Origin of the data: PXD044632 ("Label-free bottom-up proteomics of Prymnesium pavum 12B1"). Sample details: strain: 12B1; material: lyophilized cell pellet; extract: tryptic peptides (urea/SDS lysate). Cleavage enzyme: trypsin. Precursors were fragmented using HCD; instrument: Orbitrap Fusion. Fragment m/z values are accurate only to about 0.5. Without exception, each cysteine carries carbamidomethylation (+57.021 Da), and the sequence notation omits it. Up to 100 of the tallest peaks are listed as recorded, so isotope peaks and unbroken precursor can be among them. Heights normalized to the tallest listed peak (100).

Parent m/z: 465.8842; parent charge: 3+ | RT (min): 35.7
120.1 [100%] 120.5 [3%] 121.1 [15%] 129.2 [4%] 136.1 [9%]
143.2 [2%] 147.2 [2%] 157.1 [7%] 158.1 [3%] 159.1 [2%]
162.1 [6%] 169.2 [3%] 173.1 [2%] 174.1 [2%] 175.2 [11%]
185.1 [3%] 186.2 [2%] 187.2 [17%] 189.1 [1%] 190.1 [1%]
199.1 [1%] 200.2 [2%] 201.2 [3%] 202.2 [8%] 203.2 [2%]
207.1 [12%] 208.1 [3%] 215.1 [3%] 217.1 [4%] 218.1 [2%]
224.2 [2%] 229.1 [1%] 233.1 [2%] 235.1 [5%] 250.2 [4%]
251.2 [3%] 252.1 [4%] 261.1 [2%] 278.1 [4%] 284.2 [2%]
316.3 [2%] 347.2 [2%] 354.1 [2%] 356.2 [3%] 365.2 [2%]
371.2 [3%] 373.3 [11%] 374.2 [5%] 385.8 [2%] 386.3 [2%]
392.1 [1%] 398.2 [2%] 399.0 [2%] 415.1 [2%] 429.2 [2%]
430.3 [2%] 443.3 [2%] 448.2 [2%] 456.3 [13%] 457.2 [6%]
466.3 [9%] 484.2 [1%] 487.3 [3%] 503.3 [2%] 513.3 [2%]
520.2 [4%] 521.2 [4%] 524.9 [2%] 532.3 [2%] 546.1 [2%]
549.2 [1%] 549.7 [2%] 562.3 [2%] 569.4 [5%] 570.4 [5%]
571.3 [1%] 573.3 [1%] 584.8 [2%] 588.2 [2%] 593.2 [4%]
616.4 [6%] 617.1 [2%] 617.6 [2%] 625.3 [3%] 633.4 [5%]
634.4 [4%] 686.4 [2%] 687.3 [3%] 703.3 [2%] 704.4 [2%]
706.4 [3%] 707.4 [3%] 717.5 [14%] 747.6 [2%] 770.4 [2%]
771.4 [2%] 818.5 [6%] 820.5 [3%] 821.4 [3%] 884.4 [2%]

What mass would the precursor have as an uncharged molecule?
M = (m/z − 1.00728) × 3 = 1394.631 Da.

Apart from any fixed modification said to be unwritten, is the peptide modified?
Yes. To report: oxidation on M8.

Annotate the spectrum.
120.1 F immonium, 136.1 Y immonium, 175.2 y1, 187.2 y3^2+, 207.1 a2, 217.1 b2-H2O, 235.1 b2, 373.3 y3, 385.8 y6^2+, 520.2 y4, 633.4 y5

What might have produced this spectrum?
1. FSNYNHIM[Oxidation]PTR, probability 99%

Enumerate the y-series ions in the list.
y1, y3, y4, y5 and y6.

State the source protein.
60S ribosomal protein L27 (AB1Y20_004269, A0AB34J9C9), residues 81 to 91.

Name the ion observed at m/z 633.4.
At m/z 633.4: y5, corresponding to the last 5 residues (IMPTR), charge 1+.